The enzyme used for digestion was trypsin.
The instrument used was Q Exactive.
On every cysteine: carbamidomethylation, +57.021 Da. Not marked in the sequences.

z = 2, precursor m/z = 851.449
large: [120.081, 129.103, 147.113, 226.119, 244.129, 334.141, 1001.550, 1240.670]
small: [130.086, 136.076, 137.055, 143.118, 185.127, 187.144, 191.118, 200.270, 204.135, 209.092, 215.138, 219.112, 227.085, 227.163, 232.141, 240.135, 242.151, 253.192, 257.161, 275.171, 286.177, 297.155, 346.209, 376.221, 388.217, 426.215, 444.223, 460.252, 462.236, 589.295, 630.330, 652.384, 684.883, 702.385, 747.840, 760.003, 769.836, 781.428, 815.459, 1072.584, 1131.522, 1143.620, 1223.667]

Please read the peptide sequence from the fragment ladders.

Precursor m/z = 851.449, charge = 2+, neutral mass = 1700.883 Da.

Stepping through the y ions from the C-terminus, beginning from water plus a proton (19.018):
y1 147.113: +128.095 = K
y2 275.171: +128.058 = Q
y3 346.209: +71.038 = A
y4 460.252: +114.043 = N
y5 589.295: +129.043 = E
y6 702.385: +113.090 = L/I
y7 815.459: +113.074 = L/I
y8 1001.550: +186.091 = W
y9 1072.584: +71.034 = A
y10 1143.620: +71.036 = A
y11 1240.670: +97.050 = P
Mass difference, last y ion to MH+: 461.22 = unidentified residues

b ladder from the N-terminus, baseline proton = 1.007:
b2 219.112: +218.105 = a gap (could be A + F, in either order)
b3 334.141: +115.029 = D
b4 462.236: +128.095 = K
b6 630.330: +168.094 = a gap (could be A + P, in either order)

So far the sequence reads [218.105]DKPAAWLLENAQK, with masses in place of the unread parts. Mass does not tell L from I, so L stands for either.

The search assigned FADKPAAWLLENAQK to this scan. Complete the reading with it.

- FA: calculated 218.106, observed 218.105
Whole peptide: calculated 1700.889 Da, measured 1700.883.

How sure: 99%
Identified fragments: {"immonium F": 120.081, "y(1)-H2O": 129.103, "y(1)-NH3": 130.086, "y(1)": 147.113, "a(2)": 191.118, "b(2)": 219.112, "internal-PAA": 240.135, "internal-DK": 244.129, "y(2)-H2O": 257.161, "y(2)": 275.171, "b(3)": 334.141, "y(3)": 346.209, "internal-PAAW": 426.215, "b(8)++": 444.223, "y(4)": 460.252, "b(4)": 462.236, "y(5)": 589.295, "b(6)": 630.330, "internal-PAAWLL": 652.384, "y(12)++": 684.883, "y(6)": 702.385, "y(7)": 815.459, "y(8)": 1001.550, "y(9)": 1072.584, "y(10)": 1143.620, "y(11)": 1240.670}